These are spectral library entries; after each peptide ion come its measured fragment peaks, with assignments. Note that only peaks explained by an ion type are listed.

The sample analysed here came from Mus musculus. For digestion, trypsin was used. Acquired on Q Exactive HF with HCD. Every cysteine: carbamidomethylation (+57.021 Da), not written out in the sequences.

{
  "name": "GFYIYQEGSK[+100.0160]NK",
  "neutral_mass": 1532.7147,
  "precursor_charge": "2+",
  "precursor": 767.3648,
  "ions": {"136.075": [100, "Y immonium"], "368.159": [34, "b3"], "177.102": [16, "a2"], "1053.483": [14, "y8"], "205.097": [14, "b2"], "249.159": [13, "int. YI-28"], "633.317": [12, "y5"], "762.358": [10, "y6"], "120.081": [10, "F immonium"], "129.102": [9, "y1-18"], "261.155": [9, "y2"], "873.401": [7, "y7-17"], "147.112": [6, "y1"], "277.154": [6, "int. YI"], "292.127": [5, "int. YQ"], "890.413": [4, "y7"], "489.269": [4, "y3"], "1166.573": [4, "y9"], "481.245": [4, "b4"], "130.086": [3, "y1-17"], "744.356": [3, "y6-18"], "101.072": [3, "Q immonium"], "872.411": [3, "y7-18"], "373.170": [3, "y6-17(2+)"]}
}
Match probability: 99%

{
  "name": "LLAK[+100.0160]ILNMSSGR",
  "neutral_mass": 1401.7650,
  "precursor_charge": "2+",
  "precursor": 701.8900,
  "ions": {"764.370": [100, "y7"], "199.180": [96, "a2"], "877.455": [88, "y8"], "227.175": [74, "b2"], "651.287": [56, "y6"], "300.155": [47, "int. AK[+100.0160]"], "413.239": [37, "int. LAK[+100.0160]"], "1176.601": [34, "y10"], "406.204": [25, "y4"], "537.244": [24, "y5"], "526.322": [23, "b4"], "1105.571": [18, "y9"], "175.119": [15, "y1"], "319.172": [12, "y3"], "314.207": [12, "int. K[+100.0160]I-28"], "298.212": [12, "b3"], "342.202": [8, "int. K[+100.0160]I"], "455.289": [6, "int. K[+100.0160]IL"], "232.140": [6, "y2"], "508.315": [6, "b4-18"], "634.263": [5, "y6-17"], "158.092": [5, "y1-17"]}
}
Match probability: 99%

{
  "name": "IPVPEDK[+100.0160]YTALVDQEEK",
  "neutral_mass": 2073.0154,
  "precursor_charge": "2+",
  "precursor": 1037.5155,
  "ions": {"211.144": [100, "b2"], "183.149": [35, "a2"], "882.912": [35, "y14(2+)"], "648.283": [26, "y5"], "310.212": [24, "b3"], "169.133": [19, "int. PV-28"], "533.256": [17, "y4"], "276.155": [17, "y2"], "197.128": [17, "int. PV"], "1032.518": [17, "y9"], "342.129": [16, "int. PED"], "570.240": [16, "int. PEDK[+100.0160]"], "147.113": [14, "y1"], "227.102": [13, "int. PE"], "747.352": [13, "y6"], "860.436": [12, "y7"], "258.145": [12, "y2-18"], "1195.583": [12, "y10"], "129.102": [11, "y1-18"], "931.472": [11, "y8"], "199.108": [9, "int. PE-28"], "733.303": [9, "int. PEDK[+100.0160]Y"], "516.230": [8, "y4-17"], "1764.827": [8, "y14"], "387.191": [8, "y3-18"], "130.086": [7, "y1-17"], "405.197": [7, "y3"], "515.246": [5, "y4-18"], "244.093": [5, "int. DQ"], "651.337": [4, "b6"], "1538.724": [4, "y12"]}
}
Match probability: 99%

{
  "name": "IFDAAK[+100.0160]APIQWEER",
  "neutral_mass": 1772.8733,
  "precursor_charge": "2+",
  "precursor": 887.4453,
  "ions": {"957.478": [100, "y7"], "1028.516": [61, "y8"], "120.081": [55, "F immonium"], "376.186": [40, "b3"], "233.165": [39, "a2"], "175.119": [39, "y1"], "334.140": [29, "int. FDA"], "304.162": [23, "y2"], "405.176": [23, "int. FDAA"], "258.108": [19, "int. DAA"], "261.160": [18, "b2"], "371.190": [17, "int. AAK[+100.0160]"], "619.284": [15, "y4"], "442.228": [13, "int. AAK[+100.0160]A"], "447.223": [12, "b4"], "263.103": [11, "int. FD"], "747.340": [11, "y5"], "187.071": [11, "int. DA"], "518.258": [11, "b5"], "300.156": [11, "int. AK[+100.0160]"], "433.208": [9, "y3"], "339.203": [8, "int. PIQ"], "1470.733": [8, "b12"], "272.160": [8, "int. AK[+100.0160]-28"]}
}
Match probability: 99%